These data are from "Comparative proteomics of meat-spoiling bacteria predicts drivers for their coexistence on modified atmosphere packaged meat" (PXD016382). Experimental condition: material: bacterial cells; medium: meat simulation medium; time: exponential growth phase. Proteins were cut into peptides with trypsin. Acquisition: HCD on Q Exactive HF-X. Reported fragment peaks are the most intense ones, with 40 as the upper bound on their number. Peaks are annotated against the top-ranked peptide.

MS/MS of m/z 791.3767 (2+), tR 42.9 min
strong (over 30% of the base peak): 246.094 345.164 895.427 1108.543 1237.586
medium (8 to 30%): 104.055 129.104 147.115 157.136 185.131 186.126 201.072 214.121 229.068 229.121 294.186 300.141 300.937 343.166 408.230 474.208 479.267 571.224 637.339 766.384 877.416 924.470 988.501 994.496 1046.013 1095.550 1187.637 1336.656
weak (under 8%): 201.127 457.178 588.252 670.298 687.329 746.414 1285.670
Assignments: 147.12 = y1 +K | 294.19 = y2 +F | 408.23 = y3 +N | 479.27 = y4 +A | 637.34 = y6 +GT | 766.38 = y7 +E | 895.43 = y8 +E | 994.50 = y9 +V | 1108.54 = y10 +N | 1237.59 = y11 +E | 1336.66 = y12 +V | 246.09 = b2 +MN | 345.16 = b3 +V | 474.21 = b4 +E | 588.25 = b5 +N | 687.33 = b6 +V | 129.10 = y1-H2O | 877.42 = y8-H2O | 229.07 = b2-NH3 | 457.18 = b4-NH3 | 571.22 = b5-NH3 | 670.30 = b6-NH3 | 186.13 = internal NV-CO | 201.13 = internal VE-CO | 214.12 = internal NV | 229.12 = internal VE | 343.17 = internal NVE | 104.06 = immonium M
Hits:
- MNVENVEEGTANFK: 0.99
PTMs: none
Elemental formula: C66H104N18O25S
Precursor mass error: +15.7 ppm
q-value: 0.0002
Taxon: Carnobacterium divergens
Precursor neutral mass: 1580.739 Da
Order taken from the database: M1-N2, G9-T10